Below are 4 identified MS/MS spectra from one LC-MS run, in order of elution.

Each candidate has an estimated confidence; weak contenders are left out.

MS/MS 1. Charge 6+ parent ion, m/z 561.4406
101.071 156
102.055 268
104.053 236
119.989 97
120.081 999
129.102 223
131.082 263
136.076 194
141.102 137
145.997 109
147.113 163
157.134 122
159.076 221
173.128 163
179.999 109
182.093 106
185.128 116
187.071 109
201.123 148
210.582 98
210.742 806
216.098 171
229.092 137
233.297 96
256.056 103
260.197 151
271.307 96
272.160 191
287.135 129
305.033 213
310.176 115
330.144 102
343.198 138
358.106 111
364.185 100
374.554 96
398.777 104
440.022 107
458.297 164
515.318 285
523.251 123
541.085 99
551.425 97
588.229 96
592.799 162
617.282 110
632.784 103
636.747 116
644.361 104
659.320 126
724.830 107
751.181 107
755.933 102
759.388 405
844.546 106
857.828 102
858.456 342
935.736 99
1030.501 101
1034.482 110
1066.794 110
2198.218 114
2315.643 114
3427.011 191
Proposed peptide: SAIANAEHNYEM(+15.99)DANNLVVSQAFVDEGPTLK
Assignment confidence: very likely
Precursor error: +8.1 ppm; Matched intensity: 43%; Protein: Large ribosomal subunit protein uL22 (rplV, A0AAX3RSH9); Protein's organism: Bacillus subtilis; Measured neutral mass: 3362.600 Da
Fragment assignments: {"147.113": "y1", "260.197": "y2", "458.297": "y4", "515.318": "y5", "644.361": "y6", "759.388": "y7", "858.456": "y8", "159.076": "b2", "272.160": "b3", "343.198": "b4", "129.102": "y1-H2O", "131.082": "a2", "287.135": "int(SQA)", "101.071": "immonium Q", "102.055": "immonium E", "104.053": "immonium M", "120.081": "immonium F", "136.076": "immonium Y"}

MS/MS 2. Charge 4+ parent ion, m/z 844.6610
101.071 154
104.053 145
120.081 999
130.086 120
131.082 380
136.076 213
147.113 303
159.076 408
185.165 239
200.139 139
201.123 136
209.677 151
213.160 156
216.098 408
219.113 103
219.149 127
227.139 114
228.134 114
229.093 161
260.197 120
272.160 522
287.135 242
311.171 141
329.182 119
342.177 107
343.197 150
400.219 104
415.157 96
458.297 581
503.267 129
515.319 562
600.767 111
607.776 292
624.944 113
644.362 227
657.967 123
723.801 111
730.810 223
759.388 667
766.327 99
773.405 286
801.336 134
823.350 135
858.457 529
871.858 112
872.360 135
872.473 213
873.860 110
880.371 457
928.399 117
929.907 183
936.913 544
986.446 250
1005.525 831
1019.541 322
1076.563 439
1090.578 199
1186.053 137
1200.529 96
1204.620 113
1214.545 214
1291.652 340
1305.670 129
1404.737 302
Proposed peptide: SAIANAEHNYEMDANKLVISQAFVDEGPTLK
Assignment confidence: very likely
Precursor error: -9.0 ppm; Matched intensity: 65%; Protein: Large ribosomal subunit protein uL22 (rplV, A0A8I1WFK2); Protein's organism: Bacillus subtilis; Measured neutral mass: 3374.615 Da
Fragment assignments: {"147.113": "y1", "260.197": "y2", "458.297": "y4", "515.319": "y5", "644.362": "y6", "759.388": "y7", "858.457": "y8", "1005.525": "y9", "503.267": "y9++", "1076.563": "y10", "1204.620": "y11", "1291.652": "y12", "1404.737": "y13", "159.076": "b2", "272.160": "b3", "343.197": "b4", "1200.529": "b11", "600.767": "b11++", "723.801": "b13++", "130.086": "y1-NH3", "131.082": "a2", "185.165": "int(LV-CO)", "201.123": "int(IS)", "213.160": "int(LV)", "216.098": "int(SQ)", "219.113": "int(AF)", "287.135": "int(SQA)", "311.171": "int(ISQ-H2O)", "329.182": "int(ISQ)", "400.219": "int(ISQA)", "101.071": "immonium Q", "104.053": "immonium M", "120.081": "immonium F", "136.076": "immonium Y"}

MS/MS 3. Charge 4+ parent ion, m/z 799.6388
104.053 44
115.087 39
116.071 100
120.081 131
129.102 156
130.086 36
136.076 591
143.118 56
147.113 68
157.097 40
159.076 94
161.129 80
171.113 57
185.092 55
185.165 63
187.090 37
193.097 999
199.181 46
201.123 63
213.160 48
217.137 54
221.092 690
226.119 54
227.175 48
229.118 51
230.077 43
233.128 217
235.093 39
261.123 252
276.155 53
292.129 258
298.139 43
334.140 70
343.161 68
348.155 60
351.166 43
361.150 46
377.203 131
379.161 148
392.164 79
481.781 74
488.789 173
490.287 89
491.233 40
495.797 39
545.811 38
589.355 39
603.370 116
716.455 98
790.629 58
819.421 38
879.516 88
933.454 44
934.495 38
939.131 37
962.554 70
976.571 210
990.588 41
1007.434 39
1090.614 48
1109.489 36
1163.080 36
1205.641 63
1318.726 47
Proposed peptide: GYASPYM(+15.99)VTDSDKM(+15.99)EAVLENPYILITDK
Assignment confidence: very likely
Precursor error: +6.9 ppm; Matched intensity: 65%; Protein: 60 kDa chaperonin (cpn60, A9LHY1); Protein's organism: Bacillus subtilis; Measured neutral mass: 3194.526 Da
Fragment assignments: {"147.113": "y1", "589.355": "y5", "962.554": "y8", "481.781": "y8++", "1205.641": "y10", "1318.726": "y11", "221.092": "b2", "292.129": "b3", "379.161": "b4", "129.102": "y1-H2O", "130.086": "y1-NH3", "361.150": "b4-H2O", "193.097": "a2", "351.166": "a4", "143.118": "int(AV-CO)", "157.097": "int(SP-CO)", "159.076": "int(AS)", "171.113": "int(AV)", "185.092": "int(SP)", "185.165": "int(VL-CO)", "199.181": "int(IL-CO)", "201.123": "int(VT)", "213.160": "int(VL)", "227.175": "int(IL)", "233.128": "int(PY-CO)", "261.123": "int(PY)", "348.155": "int(SPY)", "104.053": "immonium M", "136.076": "immonium Y"}

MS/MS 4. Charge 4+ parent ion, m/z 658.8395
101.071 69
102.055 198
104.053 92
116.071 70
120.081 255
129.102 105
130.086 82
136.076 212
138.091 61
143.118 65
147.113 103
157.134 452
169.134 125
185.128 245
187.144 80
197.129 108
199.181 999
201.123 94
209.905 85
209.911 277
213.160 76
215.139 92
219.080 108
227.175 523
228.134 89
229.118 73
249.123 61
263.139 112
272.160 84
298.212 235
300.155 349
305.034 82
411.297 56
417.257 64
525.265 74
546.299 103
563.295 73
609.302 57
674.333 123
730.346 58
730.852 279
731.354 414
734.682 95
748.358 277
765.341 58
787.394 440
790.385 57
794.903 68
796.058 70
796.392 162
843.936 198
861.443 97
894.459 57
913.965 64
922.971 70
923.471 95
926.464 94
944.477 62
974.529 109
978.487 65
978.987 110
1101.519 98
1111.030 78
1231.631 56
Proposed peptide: LIAIDM(+15.99)DGTLLNDEQLISDENRK
Assignment confidence: very likely
Precursor error: +8.6 ppm; Matched intensity: 70%; Protein: 5-amino-6-(5-phospho-D-ribitylamino)uracil phosphatase YcsE (ycsE, P42962); Protein's organism: Bacillus subtilis; Measured neutral mass: 2631.329 Da
Fragment assignments: {"147.113": "y1", "417.257": "y3", "546.299": "y4", "748.358": "y6", "861.443": "y7", "974.529": "y8", "1231.631": "y10", "730.852": "y12++", "787.394": "y13++", "525.265": "y13+++", "843.936": "y14++", "894.459": "y15++", "922.971": "y16++", "227.175": "b2", "298.212": "b3", "411.297": "b4", "129.102": "y1-H2O", "130.086": "y1-NH3", "730.346": "y6-H2O", "913.965": "y16-H2O++", "199.181": "a2", "157.134": "int(IA-CO)", "185.128": "int(IA)", "187.144": "int(TL-CO)", "197.129": "int(TL-H2O)", "201.123": "int(IS)", "215.139": "int(TL)", "228.134": "int(LN)", "229.118": "int(ID)", "272.160": "int(GTL)", "300.155": "int(AID)", "101.071": "immonium Q", "102.055": "immonium E", "104.053": "immonium M", "731.354": "y12++ iso1", "923.471": "y16++ iso1"}

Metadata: Source organism: Bacillus subtilis subsp. subtilis str. 168. Recorded for this sample: strain: 168; material: cell debris (insoluble fraction); treatment: in-cell crosslinking with DSSO; fraction: SCX 2, SEC 6. Protease used: trypsin. Spectrometer: Q Exactive HF.